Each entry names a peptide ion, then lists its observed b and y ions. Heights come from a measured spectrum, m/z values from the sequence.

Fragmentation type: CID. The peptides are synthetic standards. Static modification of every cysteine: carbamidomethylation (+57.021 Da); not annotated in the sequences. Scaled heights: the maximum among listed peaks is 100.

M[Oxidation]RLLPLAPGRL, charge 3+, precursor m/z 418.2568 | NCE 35
132.1019 1 y1
144.6051 1 y2++
152.5755 1 b2++
173.1159 1 y3++
221.6423 1 y4++
257.1608 14 y5++
265.6596 1 b4++
288.2030 1 y2
304.1438 1 b2
313.7029 1 y6++
345.2245 9 y3
370.7280 27 b6++
417.2278 1 b3
418.7713 1 y8++
442.2773 100 y4
454.7729 2 b8++
475.3133 1 y9++
483.2837 1 b9++
513.3143 21 y5
530.3119 15 b4
553.3638 1 y10++
626.3984 3 y6
627.3647 1 b5
723.4512 1 y7
740.4487 11 b6
811.4858 18 b7
836.5353 1 y8

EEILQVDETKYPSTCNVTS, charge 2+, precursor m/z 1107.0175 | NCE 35
372.1765 3 b3
420.2089 1 y4
485.2606 2 b4
578.7688 1 y10++
580.2396 5 y5
593.3035 1 b10++
613.3192 5 b5
681.2872 3 y6
712.3876 12 b6
723.3616 2 b12++
751.3274 1 y13++
766.8776 1 b13++
768.3193 3 y7
800.8616 1 y14++
817.4014 1 b14++
827.4146 8 b7
864.8909 3 y15++
865.3720 100 y8
897.4167 1 b15++
921.4329 7 y16++
956.4571 12 b8
977.9750 6 y17++
1028.4353 57 y9
1042.4962 1 y18++
1057.5048 21 b9
1156.5303 16 y10
1185.5997 29 b10
1257.5780 14 y11
1348.6631 90 b11
1386.6206 9 y12
1445.7158 4 b12
1501.6475 26 y13
1532.7479 6 b13
1600.7159 11 y14
1633.7955 6 b14
1728.7745 5 y15
1841.8585 1 y16

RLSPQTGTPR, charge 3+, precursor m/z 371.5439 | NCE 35
135.5999 1 b2++
175.1190 8 y1
179.1159 1 b3++
215.6241 1 y4++
227.6423 3 b4++
270.1924 6 b2
272.1717 11 y2
291.6715 100 b5++
342.1954 39 b6++
370.7061 1 b7++
373.2194 4 y3
378.7036 3 y7++
421.2299 8 b8++
422.2196 6 y8++
430.2408 54 y4
454.2773 3 b4
469.7563 8 b9++
478.7616 3 y9++
531.2885 44 y5
582.3358 17 b5
659.3471 1 y6
683.3835 1 b6
740.4050 1 b7
756.3999 1 y7
843.4319 1 y8

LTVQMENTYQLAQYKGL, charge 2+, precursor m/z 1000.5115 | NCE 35
314.2074 1 b3
317.2183 19 y3
442.2660 12 b4
480.2816 67 y4
542.2953 1 y9++
573.3065 13 b5
608.3402 68 y5
679.3774 100 y6
702.3491 14 b6
714.3619 2 y12++
779.8821 3 y13++
792.4614 76 y7
816.3920 12 b7
843.9114 31 y14++
893.4456 36 y15++
906.4535 8 b15++
917.4397 25 b8
920.5200 63 y8
934.9642 30 b16++
943.9695 7 y16++
1080.5031 19 b9
1083.5834 45 y9
1184.6310 27 y10
1208.5616 33 b10
1298.6740 53 y11
1321.6456 44 b11
1392.6827 43 b12
1427.7166 53 y12
1520.7413 45 b13
1558.7570 37 y13
1683.8047 19 b14
1686.8156 8 y14
1785.8840 1 y15
1868.9211 1 b16

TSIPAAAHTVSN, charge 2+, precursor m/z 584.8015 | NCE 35
189.0870 1 b2
220.0928 6 y2
302.1711 4 b3
314.6561 1 y6++
319.1612 1 y3
375.2007 1 b8++
385.6932 1 y8++
399.2238 1 b4
420.2089 1 y4
425.7245 4 b9++
434.2196 62 y9++
470.2609 1 b5
475.2587 1 b10++
490.7616 24 y10++
518.7747 3 b11++
534.2776 3 y11++
541.2980 1 b6
557.2678 3 y5
612.3351 1 b7
628.3049 6 y6
699.3420 4 y7
749.3940 1 b8
770.3792 3 y8
850.4418 6 b9
867.4319 100 y9
949.5101 19 b10
980.5160 3 y10
1036.5422 6 b11
1067.5480 1 y11

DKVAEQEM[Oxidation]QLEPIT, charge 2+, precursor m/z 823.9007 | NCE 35
233.1496 1 y2
244.1292 1 b2
330.2024 29 y3
343.1976 1 b3
414.2347 3 b4
459.2449 4 y4
474.2106 1 b8++
538.2399 1 b9++
543.2773 4 b5
572.3290 1 y5
594.7819 1 b10++
659.3032 7 b11++
671.3359 3 b6
700.3876 3 y6
707.8296 13 b12++
764.3716 31 b13++
766.3873 3 y13++
800.3785 4 b7
847.4230 2 y7
947.4139 3 b8
976.4656 2 y8
1075.4724 3 b9
1104.5242 4 y9
1188.5565 17 b10
1233.5668 4 y10
1304.6039 1 y11
1317.5991 100 b11
1403.6722 1 y12
1414.6519 1 b12
1527.7360 1 b13